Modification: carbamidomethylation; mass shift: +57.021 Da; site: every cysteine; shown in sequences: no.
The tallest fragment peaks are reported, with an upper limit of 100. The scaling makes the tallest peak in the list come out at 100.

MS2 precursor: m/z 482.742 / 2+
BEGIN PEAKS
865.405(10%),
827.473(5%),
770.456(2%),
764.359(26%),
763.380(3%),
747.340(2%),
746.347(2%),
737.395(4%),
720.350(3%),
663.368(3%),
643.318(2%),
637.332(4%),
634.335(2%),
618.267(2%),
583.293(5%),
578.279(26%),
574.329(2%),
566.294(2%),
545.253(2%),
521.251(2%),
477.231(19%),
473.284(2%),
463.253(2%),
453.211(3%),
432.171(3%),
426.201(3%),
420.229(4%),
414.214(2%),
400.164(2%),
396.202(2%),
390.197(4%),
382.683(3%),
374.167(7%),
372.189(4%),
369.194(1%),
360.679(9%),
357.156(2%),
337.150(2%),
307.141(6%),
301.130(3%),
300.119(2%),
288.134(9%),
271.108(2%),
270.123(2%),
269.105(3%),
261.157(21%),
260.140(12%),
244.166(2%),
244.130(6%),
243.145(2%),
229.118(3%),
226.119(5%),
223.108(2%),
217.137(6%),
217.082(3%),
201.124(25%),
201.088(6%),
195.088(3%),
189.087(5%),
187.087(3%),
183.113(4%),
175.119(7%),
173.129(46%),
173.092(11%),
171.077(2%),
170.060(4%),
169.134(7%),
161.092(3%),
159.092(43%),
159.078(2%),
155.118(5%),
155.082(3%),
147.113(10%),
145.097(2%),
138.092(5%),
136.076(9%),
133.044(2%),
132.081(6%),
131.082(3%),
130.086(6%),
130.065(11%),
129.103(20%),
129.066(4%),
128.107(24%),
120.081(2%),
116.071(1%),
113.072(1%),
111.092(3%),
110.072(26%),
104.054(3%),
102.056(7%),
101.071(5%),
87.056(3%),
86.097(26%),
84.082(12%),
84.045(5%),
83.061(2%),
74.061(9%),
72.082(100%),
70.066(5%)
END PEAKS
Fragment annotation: y1 at 147.113, y2 at 261.157, y3 at 390.197, y4 at 477.231, y5 at 578.279, y6 at 764.359, y6²⁺ at 382.683, y7 at 865.405, b2 at 201.124, y1-H2O at 129.103, y1-NH3 at 130.086, y2-H2O at 243.145, y2-NH3 at 244.130, y3-H2O at 372.189, y6-H2O at 746.347, y6-NH3²⁺ at 374.167, b2-H2O at 183.113, b3-H2O at 369.194, a2 at 173.129, int. TS-CO at 161.092, int. TS-H2O at 171.077, int. TS at 189.087, int. SE at 217.082, int. TW-CO at 260.140, int. TW-H2O at 270.123, int. TW at 288.134, int. TSEN at 432.171, immonium V at 72.082, immonium T at 74.061, immonium E-H2O at 84.045, immonium K-NH3 at 84.082, immonium N at 87.056, immonium E at 102.056, immonium W at 159.092
First choice: VTWTSENK
Confidence: very strong, 99%
Explained intensity: 60%
Backbone bonds with an ion: 7 of 7
Observed mass: 963.469 Da
Order not fixed by the main ion series: none

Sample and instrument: Digestion enzyme: trypsin. Fragmentation by HCD.